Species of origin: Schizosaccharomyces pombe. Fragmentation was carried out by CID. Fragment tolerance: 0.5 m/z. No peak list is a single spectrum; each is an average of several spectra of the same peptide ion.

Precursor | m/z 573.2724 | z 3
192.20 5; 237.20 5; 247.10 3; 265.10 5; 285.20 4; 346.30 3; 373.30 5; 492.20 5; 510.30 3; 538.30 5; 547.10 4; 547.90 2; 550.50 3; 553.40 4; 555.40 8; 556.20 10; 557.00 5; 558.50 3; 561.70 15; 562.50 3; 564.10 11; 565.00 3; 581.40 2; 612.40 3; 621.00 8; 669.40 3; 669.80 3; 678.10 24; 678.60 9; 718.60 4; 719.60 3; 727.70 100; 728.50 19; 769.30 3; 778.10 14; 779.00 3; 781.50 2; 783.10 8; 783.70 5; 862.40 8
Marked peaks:
a2	237.20
b2-H2O	247.10
b2	265.10
y3	373.30
y4	510.30
y10++	556.20
y5	581.40
y11++	621.00
y12++	678.10
y13++	727.70
y14++	778.10
y7	781.50
Sequence: YTVNEENSSIAHPEK
P(correct): 99%
Next best: nothing close
Molecular formula: C73H112N20O28; Calculated monoisotopic mass: 1716.7955 Da; Intensity explained: 54%; Backbone bonds with an ion: 9 of 14; Source protein: NASP-related protein sim3 (sim3, Q9USQ4); Protein's organism: Schizosaccharomyces pombe